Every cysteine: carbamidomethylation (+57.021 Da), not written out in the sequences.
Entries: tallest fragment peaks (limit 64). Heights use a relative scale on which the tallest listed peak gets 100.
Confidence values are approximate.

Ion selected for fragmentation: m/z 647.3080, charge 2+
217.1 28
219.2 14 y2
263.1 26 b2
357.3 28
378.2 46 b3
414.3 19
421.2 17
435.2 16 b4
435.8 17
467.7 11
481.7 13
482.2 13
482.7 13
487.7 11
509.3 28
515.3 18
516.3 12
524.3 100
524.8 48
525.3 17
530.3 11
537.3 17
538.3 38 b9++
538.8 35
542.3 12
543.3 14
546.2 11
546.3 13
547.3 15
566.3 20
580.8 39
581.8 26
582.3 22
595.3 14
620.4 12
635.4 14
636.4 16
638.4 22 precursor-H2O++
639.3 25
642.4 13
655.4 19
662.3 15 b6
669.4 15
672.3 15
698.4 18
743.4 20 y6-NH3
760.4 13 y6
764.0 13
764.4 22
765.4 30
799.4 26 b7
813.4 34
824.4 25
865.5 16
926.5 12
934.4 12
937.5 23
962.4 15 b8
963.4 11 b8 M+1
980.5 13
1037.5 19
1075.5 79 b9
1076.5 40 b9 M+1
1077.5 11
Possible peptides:
1) FDDGVQHYLIS [secure]
PTMs: none
Precursor mass error: -1.8 ppm
Explained intensity: 27%
Backbone bonds with an ion: 8 of 10
Source protein: Mannan polymerase I complex VAN1 subunit (VAN1, P23642)
Taxon: Saccharomyces cerevisiae
Termini: one end was not made by the enzyme
Order taken from the database: F1-D2, I10-S11

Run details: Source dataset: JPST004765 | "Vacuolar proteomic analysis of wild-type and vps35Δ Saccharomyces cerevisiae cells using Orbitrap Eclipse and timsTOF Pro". Species sampled: Saccharomyces cerevisiae. The protein sample was treated with trypsin for digestion. The fragment scans are low resolution (about ±0.5 m/z).